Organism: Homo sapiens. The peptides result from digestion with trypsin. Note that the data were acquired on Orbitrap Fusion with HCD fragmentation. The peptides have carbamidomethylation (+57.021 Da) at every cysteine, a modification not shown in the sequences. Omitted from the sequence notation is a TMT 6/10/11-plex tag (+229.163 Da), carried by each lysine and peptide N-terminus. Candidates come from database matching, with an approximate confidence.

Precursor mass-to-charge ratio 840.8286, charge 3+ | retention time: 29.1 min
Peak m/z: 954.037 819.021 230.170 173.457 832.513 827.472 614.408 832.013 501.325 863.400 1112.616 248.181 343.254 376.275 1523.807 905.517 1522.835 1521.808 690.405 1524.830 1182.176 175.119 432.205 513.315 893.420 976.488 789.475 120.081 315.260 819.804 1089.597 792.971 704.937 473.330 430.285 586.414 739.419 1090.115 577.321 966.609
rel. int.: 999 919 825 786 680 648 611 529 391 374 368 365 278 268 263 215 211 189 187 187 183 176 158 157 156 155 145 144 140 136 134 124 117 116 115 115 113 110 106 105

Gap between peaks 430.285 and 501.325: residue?
gap=71.040; residue=alanine (A); residue mass=71.037

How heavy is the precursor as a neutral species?
2519.464 Da, calculated as (m/z − 1.00728) × 3.

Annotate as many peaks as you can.
* 120.08 = immonium F
* 230.17 = whole tag
* 315.26 = a1+
* 343.25 = b1+
* 376.28 = y1+
* 430.29 = b2+
* 473.33 = a3+
* 501.33 = b3+
* 586.41 = a4+
* 614.41 = b4+
* 704.94 = b10++
* 739.42 = y4+
* 905.52 = y12++
* 954.04 = y13++
* 1112.62 = y7+

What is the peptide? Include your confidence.
LSALPPEGGKPYLESFK
Est. probability: 0.99
Alternative assignments: none found